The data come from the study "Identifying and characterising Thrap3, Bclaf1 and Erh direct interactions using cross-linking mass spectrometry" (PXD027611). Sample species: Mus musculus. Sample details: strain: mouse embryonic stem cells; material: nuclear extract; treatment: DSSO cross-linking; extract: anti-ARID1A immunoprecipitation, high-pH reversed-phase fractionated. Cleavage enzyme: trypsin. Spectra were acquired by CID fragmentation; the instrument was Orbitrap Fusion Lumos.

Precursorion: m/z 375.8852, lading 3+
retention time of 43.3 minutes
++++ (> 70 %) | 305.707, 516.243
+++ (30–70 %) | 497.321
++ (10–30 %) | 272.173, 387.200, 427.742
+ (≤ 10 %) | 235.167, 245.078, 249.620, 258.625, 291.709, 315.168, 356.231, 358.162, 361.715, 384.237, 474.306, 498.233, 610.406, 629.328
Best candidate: RLNILEDPR - almost certain, 99%
PTMs: none | Calculated monoisotopic mass: 1124.6302 Da | Precursor error: +3.2 ppm | Matched intensity: 98% | Cleavages seen: 5 of 8 | Protein: Zinc finger protein neuro-d4 (Dpf1, Q9QX66) | Location: 83-91 | Species: Mus musculus | Measured neutral mass: 1124.634 Da
Labelled peaks: 245.08 int(ED); 249.62 y_4-H2O++; 258.63 y_4++; 272.17 y_2; 305.71 b_5++; 315.17 y_5++; 358.16 int(LED); 361.72 b_6-NH3++; 384.24 b_3; 387.20 y_3; 427.74 b_7++; 497.32 b_4; 498.23 y_4-H2O; 516.24 y_4; 610.41 b_5; 629.33 y_5